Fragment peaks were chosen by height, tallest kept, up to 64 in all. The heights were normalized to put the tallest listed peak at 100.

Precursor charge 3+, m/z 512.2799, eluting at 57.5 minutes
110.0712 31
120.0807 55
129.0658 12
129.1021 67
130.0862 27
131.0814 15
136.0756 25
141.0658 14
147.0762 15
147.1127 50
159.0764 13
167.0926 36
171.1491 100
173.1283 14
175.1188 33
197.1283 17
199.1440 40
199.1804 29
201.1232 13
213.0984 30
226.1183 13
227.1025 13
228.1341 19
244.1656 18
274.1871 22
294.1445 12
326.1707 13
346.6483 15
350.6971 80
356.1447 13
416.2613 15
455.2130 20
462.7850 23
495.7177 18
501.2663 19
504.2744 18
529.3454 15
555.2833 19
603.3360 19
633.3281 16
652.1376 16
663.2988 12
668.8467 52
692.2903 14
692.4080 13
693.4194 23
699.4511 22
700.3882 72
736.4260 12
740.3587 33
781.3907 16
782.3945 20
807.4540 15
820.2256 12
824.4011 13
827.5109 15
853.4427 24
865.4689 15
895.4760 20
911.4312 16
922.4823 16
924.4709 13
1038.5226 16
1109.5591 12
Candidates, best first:
- VVAGVANALAHRYH(+57.02), probability 0.85
Elemental formula: C68H107N23O18 | Mass error: +0.9 ppm | Explained intensity: 28% | Backbone bonds with an ion: 8 of 13 | Protein: Hemoglobin subunit beta (HBB, P02070) | Location: 132-145 | Organism: Bos taurus | Observed mass: 1533.818 Da | Residues the ladder does not order: G4-V5, A10-Y13
Ion assignments: 213.0984 y1 | 740.3587 y5 | 853.4427 y6 | 924.4709 y7 | 1038.5226 y8 | 1109.5591 y9 | 555.2833 y9^2+ | 633.3281 y11^2+ | 668.8467 y12^2+ | 199.1440 b2 | 171.1491 a2 | 228.1341 int. VAG | 110.0712 imm(H) | 136.0756 imm(Y)

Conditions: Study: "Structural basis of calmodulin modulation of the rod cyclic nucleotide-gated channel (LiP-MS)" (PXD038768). Species of origin: Bos taurus. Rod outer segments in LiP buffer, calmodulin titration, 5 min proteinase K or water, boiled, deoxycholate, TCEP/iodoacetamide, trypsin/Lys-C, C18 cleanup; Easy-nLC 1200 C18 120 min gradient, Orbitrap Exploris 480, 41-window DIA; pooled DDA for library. Sample details: material: rod outer segment membranes. Protease for the digest: trypsin. Acquisition details: instrument Orbitrap Exploris 480, fragmentation HCD.